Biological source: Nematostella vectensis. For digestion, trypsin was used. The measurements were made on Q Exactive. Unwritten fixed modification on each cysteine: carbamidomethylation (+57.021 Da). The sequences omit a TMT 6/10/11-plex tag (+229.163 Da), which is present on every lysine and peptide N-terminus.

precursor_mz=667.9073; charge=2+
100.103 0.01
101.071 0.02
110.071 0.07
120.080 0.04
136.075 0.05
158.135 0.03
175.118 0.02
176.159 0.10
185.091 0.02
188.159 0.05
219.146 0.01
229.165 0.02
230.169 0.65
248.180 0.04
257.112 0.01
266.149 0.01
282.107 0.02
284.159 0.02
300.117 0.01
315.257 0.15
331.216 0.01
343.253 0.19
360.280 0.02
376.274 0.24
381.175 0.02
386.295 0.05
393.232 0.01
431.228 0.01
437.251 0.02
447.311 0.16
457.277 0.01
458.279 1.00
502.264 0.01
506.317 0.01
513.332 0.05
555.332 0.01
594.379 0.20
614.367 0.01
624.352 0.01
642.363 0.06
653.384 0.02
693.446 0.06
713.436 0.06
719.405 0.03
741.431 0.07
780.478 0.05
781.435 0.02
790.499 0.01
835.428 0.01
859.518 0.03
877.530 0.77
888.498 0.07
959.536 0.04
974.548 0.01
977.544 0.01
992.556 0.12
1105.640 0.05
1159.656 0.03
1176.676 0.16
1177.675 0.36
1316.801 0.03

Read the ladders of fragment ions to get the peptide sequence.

Precursor: m/z 667.9073; charge: 2+; neutral mass: 1333.800 Da.

Series: y; read from: C-terminus; start: water plus a proton (19.018):
y1 376.274: +357.256 = K(+229.16)
y2 447.311: +71.037 = A
y3 594.379: +147.068 = F
y4 693.446: +99.067 = V
y5 780.478: +87.032 = S
y6 877.530: +97.052 = P
y7 992.556: +115.026 = D
Subtracting the last y ion from MH+: 342.25 = L/I with the terminal +229.16

The b series is read from the N-terminus and starts from a proton (1.007):
b1 343.253: +342.246 = L/I with the terminal +229.16
b2 458.279: +115.026 = D
b3 555.332: +97.053 = P
b4 642.363: +87.031 = S
b5 741.431: +99.068 = V
b6 888.498: +147.067 = F
b7 959.536: +71.038 = A
Final b -> MH+ less water: 357.26 = K(+229.16)

LDPSVFAK is the matched peptide, and its calculated mass is 1333.801 Da. The ladders do not distinguish L from I.

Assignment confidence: confident
Assigned peaks:
120.08,immonium F
185.09,int(PS)
230.17,cleaved tag
266.15,int(PSV-18)
282.11,int(DPS-18)
284.16,int(PSV)
300.12,int(DPS)
315.26,a1
343.25,b1
376.27,y1
431.23,int(PSVF)
447.31,y2
458.28,b2
502.26,int(PSVFA)
555.33,b3
594.38,y3
614.37,a4
624.35,b4-18
642.36,b4
693.45,y4
713.44,a5
741.43,b5
780.48,y5
859.52,y6-18
877.53,y6
888.50,b6
959.54,b7
974.55,y7-18
992.56,y7